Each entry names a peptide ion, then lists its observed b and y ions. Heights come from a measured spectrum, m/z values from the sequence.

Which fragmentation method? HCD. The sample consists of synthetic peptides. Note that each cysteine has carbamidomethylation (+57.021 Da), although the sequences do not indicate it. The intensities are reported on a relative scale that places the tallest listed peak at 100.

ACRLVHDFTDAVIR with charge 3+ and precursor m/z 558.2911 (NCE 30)
175.12:16(y(1)) 232.08:1(b(2)) 287.17:1(y(5)^2)
288.20:3(y(2)) 369.20:35(b(6)^2) 387.27:4(y(3))
388.18:6(b(3)) 426.71:100(b(7)^2) 458.31:32(y(4))
500.25:19(b(8)^2) 501.26:13(b(4)) 537.27:20(y(9)^2)
550.77:6(b(9)^2) 573.34:38(y(5)) 600.33:49(b(5))
608.28:16(b(10)^2) 643.80:13(b(11)^2) 674.38:52(y(6))
693.34:3(b(12)^2) 721.40:3(y(12)^2) 737.39:10(b(6))
801.41:1(y(13)^2) 821.45:39(y(7)) 852.41:7(b(7))
936.48:42(y(8)) 1073.54:3(y(9))

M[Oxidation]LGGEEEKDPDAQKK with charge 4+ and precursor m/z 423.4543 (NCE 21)
147.11:2(y(1)) 237.66:31(y(4)^2) 261.13:9(b(2))
275.21:1(y(2)) 343.70:100(y(6)^2) 353.52:8(y(9)^3)
375.17:1(b(4)) 396.53:3(y(10)^3) 401.21:2(y(7)^2)
403.27:2(y(3)) 439.55:2(y(11)^3) 458.56:5(y(12)^3)
465.26:4(y(8)^2) 474.30:5(y(4)) 477.56:62(y(13)^3)
503.21:23(b(9)^2) 504.21:6(b(5)) 515.26:14(y(14)^3)
529.78:4(y(9)^2) 589.33:2(y(5)) 594.30:4(y(10)^2)
609.25:6(b(11)^2) 633.25:1(b(6)) 658.82:1(y(11)^2)
686.38:1(y(6)) 687.33:1(y(12)^2) 715.84:3(y(13)^2)

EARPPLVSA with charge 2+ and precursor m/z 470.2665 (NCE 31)
177.09:98(y(2)) 276.16:4(y(3)) 357.19:12(b(3))
382.23:4(b(7)^2) 454.24:5(b(4)) 664.38:100(b(6))
763.45:74(b(7)) 850.48:5(b(8))

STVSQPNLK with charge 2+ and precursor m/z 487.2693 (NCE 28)
147.11:6(y(1)) 189.09:32(b(2)) 260.20:2(y(2))
288.16:3(b(3)) 343.70:1(y(6)^2) 375.19:3(b(4))
393.23:6(y(7)^2) 471.29:60(y(4)) 599.35:10(y(5))
686.38:100(y(6)) 785.45:67(y(7)) 886.50:1(y(8))

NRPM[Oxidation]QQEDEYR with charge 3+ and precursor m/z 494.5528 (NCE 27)
175.12:15(y(1)) 258.12:16(b(4)^2) 271.15:91(b(2))
322.15:41(b(5)^2) 338.18:37(y(2)) 356.15:4(y(5)^2)
368.20:4(b(3)) 386.18:20(b(6)^2) 450.70:12(b(7)^2)
467.22:32(y(3)) 515.24:59(b(4)) 557.73:3(y(8)^2)
582.25:81(y(4)) 606.25:36(y(9)^2) 643.30:38(b(5))
684.30:3(y(10)^2) 711.29:100(y(5)) 771.36:13(b(6))
839.35:33(y(6)) 967.41:10(y(7))

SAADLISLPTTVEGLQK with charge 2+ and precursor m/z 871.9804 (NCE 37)
147.11:5(y(1)) 159.08:61(b(2)) 230.11:26(b(3))
275.17:16(y(2)) 345.14:100(b(4)) 388.26:10(y(3))
445.28:70(y(4)) 458.22:47(b(5)) 486.77:1(y(9)^2)
543.31:5(y(10)^2) 571.31:6(b(6)) 574.32:44(y(5))
658.34:4(b(7)) 673.39:16(y(6)) 757.43:2(y(14)^2)
774.44:12(y(7)) 875.48:5(y(8)) 972.54:81(y(9))
1085.62:10(y(10)) 1172.65:27(y(11)) 1285.74:9(y(12))

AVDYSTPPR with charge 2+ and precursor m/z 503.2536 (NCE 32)
171.11:42(b(2)) 175.12:6(y(1)) 272.17:3(y(2))
286.14:37(b(3)) 369.22:37(y(3)) 470.27:24(y(4))
557.30:62(y(5)) 720.37:43(y(6)) 835.39:100(y(7))

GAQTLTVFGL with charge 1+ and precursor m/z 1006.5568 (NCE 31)
129.07:17(b(2)) 257.12:33(b(3)) 336.19:67(y(3))
358.17:100(b(4)) 471.26:57(b(5)) 572.30:38(b(6))
671.37:24(b(7))

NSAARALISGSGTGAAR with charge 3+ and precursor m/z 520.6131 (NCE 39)
175.12:43(y(1)) 202.08:23(b(2)) 238.13:3(y(5)^2)
246.16:7(y(2)) 250.63:2(b(5)^2) 273.12:7(b(3))
286.15:10(b(6)^2) 317.19:8(y(3)) 342.69:5(b(7)^2)
374.21:52(y(4)) 475.26:34(y(5)) 532.28:62(y(6))
543.29:11(b(12)^2) 571.29:32(b(6)) 608.84:4(y(13)^2)
619.32:34(y(7)) 622.32:4(b(14)^2) 644.36:26(y(14)^2)
676.34:61(y(8)) 679.88:62(y(15)^2) 684.38:75(b(7))
723.39:28(y(16)^2) 763.37:100(y(9)) 797.46:23(b(8))
876.45:17(y(10)) 884.49:6(b(9)) 941.52:13(b(10))
989.54:3(y(11)) 1060.57:5(y(12)) 1085.57:2(b(12))

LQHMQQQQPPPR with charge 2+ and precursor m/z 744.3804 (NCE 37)
175.12:20(y(1)) 242.15:8(b(2)) 272.17:10(y(2))
369.22:26(y(3)) 379.21:51(b(3)) 466.28:100(y(4))
510.25:10(b(4)) 594.34:15(y(5)) 623.81:44(y(10)^2)
638.31:3(b(5)) 722.39:17(y(6)) 850.45:33(y(7))
894.43:3(b(7)) 978.51:68(y(8)) 1022.48:8(b(8))
1109.55:71(y(9)) 1246.61:35(y(10))

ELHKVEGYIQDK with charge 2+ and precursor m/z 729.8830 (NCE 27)
147.11:11(y(1)) 262.14:18(y(2)) 362.19:15(y(6)^2)
380.19:43(b(3)) 390.20:16(y(3)) 397.21:4(b(7)^2)
503.28:9(y(4)) 508.29:20(b(4)) 540.29:4(y(9)^2)
607.36:20(b(5)) 608.82:100(y(10)^2) 656.83:11(b(11)^2)
665.36:15(y(11)^2) 666.35:5(y(5)) 723.37:23(y(6))
736.40:12(b(6)) 852.41:36(y(7)) 951.48:59(y(8))
956.48:7(b(8)) 1069.57:13(b(9)) 1079.57:37(y(9))
1197.63:8(b(10)) 1216.63:5(y(10)) 1312.65:11(b(11))

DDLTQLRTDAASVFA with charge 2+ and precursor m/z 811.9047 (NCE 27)
237.12:100(y(2)) 336.19:6(y(3)) 344.15:8(b(3))
423.22:4(y(4)) 445.19:9(b(4)) 529.76:5(b(9)^2)
565.28:14(b(10)^2) 573.25:6(b(5)) 600.80:19(b(11)^2)
644.31:28(b(12)^2) 686.34:6(b(6)) 693.85:5(b(13)^2)
842.44:7(b(7)) 943.48:5(b(8)) 1050.56:4(y(10))
1058.51:9(b(9)) 1129.55:11(b(10)) 1178.62:4(y(11))
1200.59:21(b(11)) 1279.66:5(y(12)) 1287.62:32(b(12))
1386.69:73(b(13))